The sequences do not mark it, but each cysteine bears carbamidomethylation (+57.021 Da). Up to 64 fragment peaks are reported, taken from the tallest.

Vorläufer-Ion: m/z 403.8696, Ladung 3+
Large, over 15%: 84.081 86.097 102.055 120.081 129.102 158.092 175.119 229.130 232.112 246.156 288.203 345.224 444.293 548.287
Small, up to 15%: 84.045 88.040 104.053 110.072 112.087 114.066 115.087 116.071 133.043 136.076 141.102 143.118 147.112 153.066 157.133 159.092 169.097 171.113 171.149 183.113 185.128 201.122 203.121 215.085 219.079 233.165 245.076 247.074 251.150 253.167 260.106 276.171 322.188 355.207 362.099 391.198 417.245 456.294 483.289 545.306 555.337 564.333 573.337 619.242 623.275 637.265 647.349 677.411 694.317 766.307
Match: FKDMDEVVAR, 98%
Explained intensity: 54%
Bond coverage: 7 of 9
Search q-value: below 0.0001
Neutral mass: 1208.587 Da
Residues the ladder does not order: F1-K2, M4-D5
Ions assigned: {"y1": 175.119, "y2": 246.156, "y3": 345.224, "y4": 444.293, "y5": 573.337, "b2": 276.171, "b3": 391.198, "b5": 637.265, "b6": 766.307, "y1-17": 158.092, "y2-17": 229.130, "int. VA-28": 143.118, "int. VA": 171.113, "int. DM-28": 219.079, "int. DE": 245.076, "int. DM": 247.074, "int. DMD": 362.099, "Imm-E-18": 84.045, "Imm-K-17": 84.081, "Imm-D": 88.040, "Imm-E": 102.055, "Imm-M": 104.053, "Imm-R-17": 112.087, "Imm-F": 120.081}

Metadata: Species: Dreissena polymorpha. Peptides were generated by digestion with trypsin. Data acquired on Q Exactive.